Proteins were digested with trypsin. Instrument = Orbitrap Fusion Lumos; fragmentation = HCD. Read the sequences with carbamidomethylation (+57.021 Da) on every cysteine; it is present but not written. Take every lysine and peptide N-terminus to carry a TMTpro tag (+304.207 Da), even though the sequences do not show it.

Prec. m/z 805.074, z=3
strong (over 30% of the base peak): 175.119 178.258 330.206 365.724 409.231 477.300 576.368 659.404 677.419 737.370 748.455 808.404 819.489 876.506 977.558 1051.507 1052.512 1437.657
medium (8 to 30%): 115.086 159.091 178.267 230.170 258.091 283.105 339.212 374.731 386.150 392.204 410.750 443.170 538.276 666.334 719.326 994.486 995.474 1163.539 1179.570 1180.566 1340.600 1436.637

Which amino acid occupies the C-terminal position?
Arginine [R].

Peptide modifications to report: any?
No, none.

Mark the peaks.
175.119 = y1 +R; 409.231 = y3 +PH; 538.276 = y4 +E; 666.334 = y5 +Q; 737.370 = y6 +A; 808.404 = y7 +A; 994.486 = y8 +W; 1051.507 = y9 +G; 1179.570 = y10 +Q; 1436.637 = y12 +PC; 477.300 = b2 +TA; 576.368 = b3 +V; 677.419 = b4 +T; 748.455 = b5 +A; 819.489 = b6 +A; 876.506 = b7 +G; 977.558 = b8 +T; 392.204 = y3-NH3; 995.474 = y19-H2O++; 659.404 = b4-H2O; 258.091 = internal-PC; 386.150 = internal-PCQ; 443.170 = internal-PCQG; 159.091 = imm. W; 1052.512 = y9 M+1; 1180.566 = y10 M+1

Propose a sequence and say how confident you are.
TAVTAAGTPCQGWAAQEPHR
Reliability: 99%